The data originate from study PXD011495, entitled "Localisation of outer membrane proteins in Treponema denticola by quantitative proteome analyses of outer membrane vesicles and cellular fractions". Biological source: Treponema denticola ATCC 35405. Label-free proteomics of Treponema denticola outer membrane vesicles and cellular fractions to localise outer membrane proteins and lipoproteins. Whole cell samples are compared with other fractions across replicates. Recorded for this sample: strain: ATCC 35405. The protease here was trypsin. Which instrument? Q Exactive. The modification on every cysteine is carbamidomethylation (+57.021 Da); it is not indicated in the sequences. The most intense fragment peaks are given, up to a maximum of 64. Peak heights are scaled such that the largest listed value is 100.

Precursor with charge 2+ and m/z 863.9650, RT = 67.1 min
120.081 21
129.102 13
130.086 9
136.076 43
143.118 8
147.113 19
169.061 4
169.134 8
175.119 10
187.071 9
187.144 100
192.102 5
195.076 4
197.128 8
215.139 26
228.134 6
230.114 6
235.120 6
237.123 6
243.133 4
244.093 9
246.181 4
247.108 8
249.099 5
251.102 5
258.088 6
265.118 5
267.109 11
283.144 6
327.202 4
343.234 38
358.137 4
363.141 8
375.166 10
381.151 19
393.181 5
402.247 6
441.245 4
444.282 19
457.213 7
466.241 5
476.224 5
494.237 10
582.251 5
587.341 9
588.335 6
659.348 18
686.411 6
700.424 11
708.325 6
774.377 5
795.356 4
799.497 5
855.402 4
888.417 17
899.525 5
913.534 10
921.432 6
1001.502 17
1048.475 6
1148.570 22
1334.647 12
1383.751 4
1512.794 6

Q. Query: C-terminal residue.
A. Lysine (K)

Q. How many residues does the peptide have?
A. Peptide length = 16 residues.

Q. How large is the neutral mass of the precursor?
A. Multiplying (m/z − 1.00728) by 2 gives a neutral mass of 1725.915 Da.

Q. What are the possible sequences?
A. TIEGGENLNVIE[Methyl]TPVK - 90%

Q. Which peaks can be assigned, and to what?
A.
m/z 129.102: y1-H2O
m/z 130.086: y1-NH3
m/z 147.113: y1
m/z 187.144: a2
m/z 197.128: b2-H2O
m/z 215.139: b2
m/z 244.093: int EGG
m/z 246.181: y2
m/z 327.202: int LNV
m/z 343.234: y3
m/z 358.137: int GGEN
m/z 441.245: int NLNV
m/z 444.282: y4
m/z 587.341: y5
m/z 700.424: y6
m/z 799.497: y7
m/z 913.534: y8
m/z 1383.751: y13
m/z 1512.794: y14

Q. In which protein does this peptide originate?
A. Iron compound ABC transporter, periplasmic iron compound-binding protein, putative (TDE_0748, Q73PP9), residues 76 to 91.